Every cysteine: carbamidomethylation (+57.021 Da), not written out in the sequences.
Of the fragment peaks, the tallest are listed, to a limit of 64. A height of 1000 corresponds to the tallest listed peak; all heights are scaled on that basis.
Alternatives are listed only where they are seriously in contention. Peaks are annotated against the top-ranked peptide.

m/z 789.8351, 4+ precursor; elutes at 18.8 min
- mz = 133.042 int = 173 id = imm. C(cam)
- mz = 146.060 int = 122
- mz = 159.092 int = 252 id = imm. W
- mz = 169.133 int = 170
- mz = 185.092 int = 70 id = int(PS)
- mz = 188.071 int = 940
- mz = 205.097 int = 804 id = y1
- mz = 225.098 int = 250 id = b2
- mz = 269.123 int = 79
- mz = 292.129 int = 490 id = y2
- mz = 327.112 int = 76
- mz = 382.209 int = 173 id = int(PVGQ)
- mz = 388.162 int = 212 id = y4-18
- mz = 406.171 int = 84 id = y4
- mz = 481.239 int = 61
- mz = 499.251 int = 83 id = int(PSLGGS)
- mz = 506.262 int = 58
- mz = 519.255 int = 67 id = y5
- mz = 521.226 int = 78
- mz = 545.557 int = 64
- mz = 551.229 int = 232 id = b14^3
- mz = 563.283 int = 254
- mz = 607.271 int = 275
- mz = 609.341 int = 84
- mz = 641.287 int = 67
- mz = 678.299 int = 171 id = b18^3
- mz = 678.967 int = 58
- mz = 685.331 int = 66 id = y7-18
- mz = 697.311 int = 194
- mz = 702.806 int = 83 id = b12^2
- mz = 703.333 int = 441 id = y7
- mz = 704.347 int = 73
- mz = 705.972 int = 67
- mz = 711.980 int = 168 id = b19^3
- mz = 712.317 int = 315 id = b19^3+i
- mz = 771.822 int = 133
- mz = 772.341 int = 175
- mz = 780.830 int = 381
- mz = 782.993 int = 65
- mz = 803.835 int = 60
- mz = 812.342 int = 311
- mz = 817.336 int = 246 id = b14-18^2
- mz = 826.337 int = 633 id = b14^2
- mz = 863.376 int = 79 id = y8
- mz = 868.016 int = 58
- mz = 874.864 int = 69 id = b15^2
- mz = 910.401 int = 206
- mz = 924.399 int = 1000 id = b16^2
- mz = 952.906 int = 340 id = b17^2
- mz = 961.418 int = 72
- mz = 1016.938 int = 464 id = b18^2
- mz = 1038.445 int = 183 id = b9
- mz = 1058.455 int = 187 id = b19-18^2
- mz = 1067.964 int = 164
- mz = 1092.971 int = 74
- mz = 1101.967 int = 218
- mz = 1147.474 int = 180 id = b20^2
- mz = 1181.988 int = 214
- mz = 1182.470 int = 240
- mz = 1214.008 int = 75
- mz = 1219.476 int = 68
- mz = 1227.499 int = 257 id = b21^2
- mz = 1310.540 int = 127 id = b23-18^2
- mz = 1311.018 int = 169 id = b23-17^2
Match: SHPRDIGCDQHTSCPVGQTCCPSLGGSW
ID confidence: 0.99
Could also be: none
Modified residues: only the fixed ones
Molecular formula: C127H194N42O45S4
Calculated mass: 3155.3066 Da
Error: +1.5 ppm
Matched intensity: 61%
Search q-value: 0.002
Precursor neutral mass: 3155.311 Da
Order not shown by the fragments: S1-H2, P3-D9, Q10-T12, S13-C14, P22-S23

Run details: Proteolytic enzyme: chymotrypsin. Mass spectrometer: Q Exactive. Fragmentation method: HCD.